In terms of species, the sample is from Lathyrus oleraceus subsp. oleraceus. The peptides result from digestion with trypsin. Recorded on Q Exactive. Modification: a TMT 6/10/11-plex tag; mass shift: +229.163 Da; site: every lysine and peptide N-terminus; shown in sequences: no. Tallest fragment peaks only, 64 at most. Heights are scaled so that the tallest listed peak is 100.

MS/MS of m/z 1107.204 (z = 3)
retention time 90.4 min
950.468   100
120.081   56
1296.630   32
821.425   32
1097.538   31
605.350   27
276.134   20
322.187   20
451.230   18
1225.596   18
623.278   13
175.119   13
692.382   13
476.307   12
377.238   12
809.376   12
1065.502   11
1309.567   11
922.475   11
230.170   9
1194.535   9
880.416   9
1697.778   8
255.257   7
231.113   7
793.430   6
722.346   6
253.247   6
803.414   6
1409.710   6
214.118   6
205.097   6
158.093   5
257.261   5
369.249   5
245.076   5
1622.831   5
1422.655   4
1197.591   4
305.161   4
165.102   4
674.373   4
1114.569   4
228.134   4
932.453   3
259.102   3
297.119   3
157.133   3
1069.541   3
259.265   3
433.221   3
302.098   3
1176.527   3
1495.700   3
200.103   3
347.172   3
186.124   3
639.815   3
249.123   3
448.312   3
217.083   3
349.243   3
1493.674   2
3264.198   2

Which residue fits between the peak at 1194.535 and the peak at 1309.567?
It works out to 115.032, which fits aspartate (D) (residue mass 115.027).

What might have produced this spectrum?
FVESEEFQALNVGFALDEGQASVGDEFR
Chance of being right: 99%

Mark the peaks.
120.081 Imm-F
158.093 y1-NH3
175.119 y1
186.124 NV-CO internal
200.103 QA internal
205.097 GF internal
214.118 NV internal
217.083 ES internal
228.134 LN internal
230.170 cleaved tag
245.076 DE internal
276.134 FQ internal
302.098 DEG internal
305.161 y2-NH3
322.187 y2
347.172 FQA internal
349.243 a1
377.238 b1
433.221 y3-H2O
448.312 a2
451.230 y3
476.307 b2
605.350 b3
623.278 y5
674.373 b4-H2O
692.382 b4
722.346 y6
793.430 a5
803.414 b5-H2O
809.376 y7
821.425 b5
880.416 y8
922.475 a6
932.453 b6-H2O
950.468 b6
1065.502 y10
1069.541 a7
1097.538 b7
1176.527 y11-H2O
1194.535 y11
1225.596 b8
1296.630 b9
1309.567 y12
1409.710 b10
1422.655 y13
1493.674 y14
1622.831 b12
1697.778 y16